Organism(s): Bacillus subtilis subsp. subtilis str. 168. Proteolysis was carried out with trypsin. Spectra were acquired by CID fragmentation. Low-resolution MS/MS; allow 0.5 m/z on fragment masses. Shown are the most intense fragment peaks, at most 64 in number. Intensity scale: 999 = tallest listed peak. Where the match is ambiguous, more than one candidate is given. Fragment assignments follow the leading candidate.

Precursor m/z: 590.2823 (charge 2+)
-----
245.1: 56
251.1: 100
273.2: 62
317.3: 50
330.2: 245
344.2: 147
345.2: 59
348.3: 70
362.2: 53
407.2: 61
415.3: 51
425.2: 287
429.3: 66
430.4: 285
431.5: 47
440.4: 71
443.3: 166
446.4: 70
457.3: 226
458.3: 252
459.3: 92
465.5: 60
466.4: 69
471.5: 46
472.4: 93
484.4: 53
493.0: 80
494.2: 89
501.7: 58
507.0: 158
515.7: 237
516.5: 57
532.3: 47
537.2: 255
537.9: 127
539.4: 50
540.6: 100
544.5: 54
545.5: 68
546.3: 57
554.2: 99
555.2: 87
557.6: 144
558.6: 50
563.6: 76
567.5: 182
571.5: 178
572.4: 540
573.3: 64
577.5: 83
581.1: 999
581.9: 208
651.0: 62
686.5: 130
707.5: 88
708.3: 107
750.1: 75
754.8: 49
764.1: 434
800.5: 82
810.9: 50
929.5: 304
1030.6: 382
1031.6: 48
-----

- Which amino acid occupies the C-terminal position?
  Methionine, symbol M.

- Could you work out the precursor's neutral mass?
  1178.550 Da = 2 × (m/z − 1.00728).

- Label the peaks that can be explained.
  y2 +TM 251.1
y4 +NE 494.2
y6 +IT 708.3
b4 472.4
b6 +IT 686.5
b7 +N 800.5
b8 +E 929.5
b9 +T 1030.6
y3-H2O 362.2
p-H2O^2 581.1
b9 13C 1031.6

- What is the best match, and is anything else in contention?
  KVDEITNETM
Conf.: good, 95%

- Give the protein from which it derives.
  Nucleoid-associated protein YaaK (yaaK, P24281), residues 85 to 94.